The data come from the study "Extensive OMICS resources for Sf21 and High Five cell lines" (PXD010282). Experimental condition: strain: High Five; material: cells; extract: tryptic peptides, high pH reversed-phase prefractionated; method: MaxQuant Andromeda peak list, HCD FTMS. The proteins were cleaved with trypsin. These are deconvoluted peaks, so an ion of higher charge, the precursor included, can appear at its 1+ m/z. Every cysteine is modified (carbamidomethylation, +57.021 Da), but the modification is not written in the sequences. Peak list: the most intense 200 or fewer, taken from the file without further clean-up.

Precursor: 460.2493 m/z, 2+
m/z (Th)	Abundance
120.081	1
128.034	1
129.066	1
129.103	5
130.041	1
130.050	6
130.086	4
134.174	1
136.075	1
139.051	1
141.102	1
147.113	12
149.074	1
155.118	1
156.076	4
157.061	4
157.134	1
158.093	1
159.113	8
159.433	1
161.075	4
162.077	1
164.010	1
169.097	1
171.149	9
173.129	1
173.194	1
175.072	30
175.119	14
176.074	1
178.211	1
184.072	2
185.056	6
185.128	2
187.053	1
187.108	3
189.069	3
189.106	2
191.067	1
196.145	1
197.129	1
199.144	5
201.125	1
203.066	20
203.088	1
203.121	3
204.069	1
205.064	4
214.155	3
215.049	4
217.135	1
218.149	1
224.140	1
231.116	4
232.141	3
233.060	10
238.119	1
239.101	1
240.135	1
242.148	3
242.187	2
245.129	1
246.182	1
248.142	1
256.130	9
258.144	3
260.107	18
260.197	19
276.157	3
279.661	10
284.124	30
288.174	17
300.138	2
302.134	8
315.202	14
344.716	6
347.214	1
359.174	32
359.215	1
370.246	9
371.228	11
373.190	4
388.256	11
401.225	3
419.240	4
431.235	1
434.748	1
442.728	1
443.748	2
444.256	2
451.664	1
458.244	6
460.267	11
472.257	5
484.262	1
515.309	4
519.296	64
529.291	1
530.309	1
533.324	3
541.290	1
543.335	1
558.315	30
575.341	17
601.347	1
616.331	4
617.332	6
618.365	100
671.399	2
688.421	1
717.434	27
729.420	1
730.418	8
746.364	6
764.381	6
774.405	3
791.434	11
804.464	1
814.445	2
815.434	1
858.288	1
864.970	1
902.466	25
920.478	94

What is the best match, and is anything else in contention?
DSVVMQIK
Posterior probability: 99%

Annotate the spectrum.
129.103 → y1-H2O+
130.086 → y1-NH3+
147.113 → y1+
159.113 → SV-CO internal
169.097 → SV-H2O internal
171.149 → VV-CO internal
175.072 → a2+
176.074 → a2+ isotope
185.056 → b2-H2O+
187.108 → SV internal
199.144 → VV internal
203.066 → b2+
203.121 → VM-CO internal
204.069 → b2+ isotope
214.155 → QI-CO internal
231.116 → VM internal
242.148 → QI internal
242.187 → y2-H2O+
260.107 → MQ internal
260.197 → y2+
284.124 → b3-H2O+
302.134 → b3+
359.174 → VMQ internal
370.246 → y3-H2O+
371.228 → y3-NH3+
373.190 → MQI internal
388.256 → y3+
458.244 → VVMQ internal
472.257 → VMQI internal
519.296 → y4+
618.365 → y5+
717.434 → y6+
804.464 → y7+

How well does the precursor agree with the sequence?
Using the theoretical m/z of 460.2495, one obtains an error of -0.4 ppm.

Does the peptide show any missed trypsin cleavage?
No.

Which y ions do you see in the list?
y1, y2, y3, y4, y5, y6 and y7.

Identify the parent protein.
Coatomer subunit alpha (LOC113495443, A0A7E5VNQ1, Trichoplusia ni), residues 358 to 365.